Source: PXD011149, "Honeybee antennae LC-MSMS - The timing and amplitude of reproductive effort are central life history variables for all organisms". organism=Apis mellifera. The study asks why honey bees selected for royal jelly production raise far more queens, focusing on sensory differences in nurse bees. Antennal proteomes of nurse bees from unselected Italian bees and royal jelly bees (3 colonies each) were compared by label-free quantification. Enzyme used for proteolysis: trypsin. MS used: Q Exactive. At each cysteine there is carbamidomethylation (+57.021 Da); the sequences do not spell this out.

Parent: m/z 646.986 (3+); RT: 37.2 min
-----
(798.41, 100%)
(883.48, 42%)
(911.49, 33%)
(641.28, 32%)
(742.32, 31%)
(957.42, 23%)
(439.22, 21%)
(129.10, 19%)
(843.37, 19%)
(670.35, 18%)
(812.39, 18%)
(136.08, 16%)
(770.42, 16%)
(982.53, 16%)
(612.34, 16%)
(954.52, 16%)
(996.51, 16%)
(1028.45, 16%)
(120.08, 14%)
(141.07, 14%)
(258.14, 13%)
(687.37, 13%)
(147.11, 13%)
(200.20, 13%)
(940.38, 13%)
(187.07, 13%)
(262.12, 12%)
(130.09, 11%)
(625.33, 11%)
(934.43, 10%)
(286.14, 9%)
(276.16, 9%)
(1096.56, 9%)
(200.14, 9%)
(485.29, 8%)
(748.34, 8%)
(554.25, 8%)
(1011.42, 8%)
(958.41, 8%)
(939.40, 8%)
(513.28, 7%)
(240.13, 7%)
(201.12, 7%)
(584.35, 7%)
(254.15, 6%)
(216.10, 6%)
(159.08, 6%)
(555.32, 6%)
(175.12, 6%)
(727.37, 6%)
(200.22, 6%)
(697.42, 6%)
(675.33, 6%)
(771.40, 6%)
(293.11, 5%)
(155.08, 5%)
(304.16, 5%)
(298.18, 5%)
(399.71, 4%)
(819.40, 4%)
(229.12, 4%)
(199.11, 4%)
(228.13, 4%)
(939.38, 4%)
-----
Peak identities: 129.10 y1-H2O+ | 130.09 y1-NH3+ | 136.08 Imm-Y | 147.11 y1+ | 159.08 a2+ | 187.07 b2+ | 216.10 int. NT | 258.14 a3+ | 276.16 y2+ | 286.14 b3+ | 293.11 int. YE | 399.71 b7++ | 439.22 y3+ | 513.28 int. IRDQ | 554.25 y4+ | 555.32 b5+ | 641.28 y5+ | 670.35 b6+ | 742.32 y6+ | 770.42 a7+ | 798.41 b7+ | 843.37 y7+ | 911.49 b8+ | 939.40 y8-H2O+ | 940.38 y8-NH3+ | 957.42 y8+ | 982.53 b9+ | 1011.42 y9-NH3+ | 1028.45 y9+ | 1096.56 b10+
Shortlist:
  ADVIRDQIANTTSDYEK - 0.99
Modifications: none; Formula: C81H131N23O32; Explained intensity: 61%; Protein: Heat shock protein 60A (409384, A0A7M7R753); Order not shown by the fragments: A1-D2, I4-R5